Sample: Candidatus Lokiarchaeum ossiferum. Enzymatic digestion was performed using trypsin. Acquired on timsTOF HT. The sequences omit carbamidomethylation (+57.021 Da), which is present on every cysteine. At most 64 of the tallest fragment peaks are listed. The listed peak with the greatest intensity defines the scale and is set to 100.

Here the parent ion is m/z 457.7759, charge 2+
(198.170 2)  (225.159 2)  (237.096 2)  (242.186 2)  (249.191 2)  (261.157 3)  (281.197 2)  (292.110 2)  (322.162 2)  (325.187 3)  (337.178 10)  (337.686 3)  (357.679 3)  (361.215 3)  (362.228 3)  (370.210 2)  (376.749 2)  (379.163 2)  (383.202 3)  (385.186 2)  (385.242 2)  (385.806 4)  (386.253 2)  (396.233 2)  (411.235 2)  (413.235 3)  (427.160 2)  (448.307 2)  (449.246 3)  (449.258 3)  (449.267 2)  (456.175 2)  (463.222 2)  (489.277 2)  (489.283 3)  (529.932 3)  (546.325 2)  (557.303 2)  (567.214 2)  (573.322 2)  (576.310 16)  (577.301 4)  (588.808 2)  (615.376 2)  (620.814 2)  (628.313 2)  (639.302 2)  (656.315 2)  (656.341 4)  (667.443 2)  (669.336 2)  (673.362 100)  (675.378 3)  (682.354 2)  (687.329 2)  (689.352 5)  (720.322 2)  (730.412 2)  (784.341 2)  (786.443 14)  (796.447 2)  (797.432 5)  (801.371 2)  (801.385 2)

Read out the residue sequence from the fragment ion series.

Converting the precursor at m/z 457.7759 (2+) to neutral mass gives 913.537 Da.

y series, read from the C-terminus, starting from water plus a proton (19.018):
y? 361.215: +342.197 = a gap that fits R + W (order open)
y? 489.277: +128.062 = Q
y? 576.310: +87.033 = S
y? 673.362: +97.052 = P
y? 786.443: +113.081 = L/I
Gap between the last y ion and the whole peptide (MH+): 128.10 = K

Reading, N- to C-terminus: KLPSQ[342.197] (unresolved stretches are given as masses). L = Leu or Ile.

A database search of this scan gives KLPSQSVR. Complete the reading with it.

The gap of 342.197 is SVR, calculated 342.202.
Total: 913.535 Da calculated, 913.537 Da from the precursor.

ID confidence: confident
Explained peaks: b2-NH3 = 225.159 | b2 = 242.186 | y3 = 361.215 | precursor-NH3 2+ = 449.258 | y4 = 489.277 | y5 = 576.310 | y6-NH3 = 656.341 | y6 = 673.362 | y7 = 786.443